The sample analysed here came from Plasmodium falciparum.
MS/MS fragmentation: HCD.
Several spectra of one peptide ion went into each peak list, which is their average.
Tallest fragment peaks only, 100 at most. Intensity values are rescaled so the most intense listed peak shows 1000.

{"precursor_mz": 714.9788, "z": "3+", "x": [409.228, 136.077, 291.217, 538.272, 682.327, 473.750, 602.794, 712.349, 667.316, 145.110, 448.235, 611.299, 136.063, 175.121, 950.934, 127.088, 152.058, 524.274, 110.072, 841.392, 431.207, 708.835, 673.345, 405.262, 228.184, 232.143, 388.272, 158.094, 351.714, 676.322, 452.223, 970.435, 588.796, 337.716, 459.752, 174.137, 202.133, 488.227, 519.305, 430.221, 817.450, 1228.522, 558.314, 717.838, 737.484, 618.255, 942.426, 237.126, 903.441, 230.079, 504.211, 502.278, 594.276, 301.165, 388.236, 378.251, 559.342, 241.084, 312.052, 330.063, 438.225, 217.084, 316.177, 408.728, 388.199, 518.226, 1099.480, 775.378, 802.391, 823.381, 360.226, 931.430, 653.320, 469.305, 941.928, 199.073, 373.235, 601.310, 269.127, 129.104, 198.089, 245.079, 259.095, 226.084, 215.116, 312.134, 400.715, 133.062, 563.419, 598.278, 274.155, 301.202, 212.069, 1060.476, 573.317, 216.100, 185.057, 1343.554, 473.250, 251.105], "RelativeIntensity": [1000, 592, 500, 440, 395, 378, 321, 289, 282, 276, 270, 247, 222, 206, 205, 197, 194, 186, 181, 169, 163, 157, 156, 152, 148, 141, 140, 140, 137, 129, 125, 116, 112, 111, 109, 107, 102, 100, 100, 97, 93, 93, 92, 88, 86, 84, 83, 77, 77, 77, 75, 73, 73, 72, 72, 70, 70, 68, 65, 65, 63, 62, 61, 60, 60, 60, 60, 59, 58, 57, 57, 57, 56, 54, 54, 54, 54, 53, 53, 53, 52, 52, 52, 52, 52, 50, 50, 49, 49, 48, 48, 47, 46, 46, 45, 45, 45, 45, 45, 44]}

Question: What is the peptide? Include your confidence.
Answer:
1) (+144.10)-GNNK(+144.10)DEEEETYFS(+79.97)GR	near certain, 99%

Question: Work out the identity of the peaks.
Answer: 136.077 (imm. Y), 145.110 (cleaved tag), 158.094 (y1-NH3), 174.137 (a1), 175.121 (y1), 202.133 (b1), 215.116 (y2-NH3), 217.084 (internal DE-CO), 232.143 (y2), 241.084 (internal EE-H2O), 245.079 (internal DE), 259.095 (internal EE), 301.165 (y3-H3PO4), 316.177 (b2), 351.714 (b4++), 388.236 (internal K(+144.10)D), 400.715 (b5-NH3++), 409.228 (b5++), 430.221 (b3), 448.235 (y4-H3PO4), 473.750 (b6++), 502.278 (internal NK(+144.10)D), 538.272 (b7++), 594.276 (b8-NH3++), 602.794 (b8++), 611.299 (y5-H3PO4), 667.316 (b9++), 682.327 (parent-H3PO4+++), 708.835 (b10-H2O++), 712.349 (y6-H3PO4), 717.838 (b10++), 817.450 (b5), 841.392 (y7-H3PO4), 970.435 (y8-H3PO4), 1099.480 (y9-H3PO4), 1228.522 (y10-H3PO4), 1343.554 (y11-H3PO4)

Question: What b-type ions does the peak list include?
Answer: b1, b2, b3, b4, b5, b6, b7, b8, b9 and b10.

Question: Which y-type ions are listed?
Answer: y1 and y2.

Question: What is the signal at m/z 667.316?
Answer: At m/z 667.316 the ion is b9++, which denotes the first 9 residues (GNNKDEEEE), charge 2+.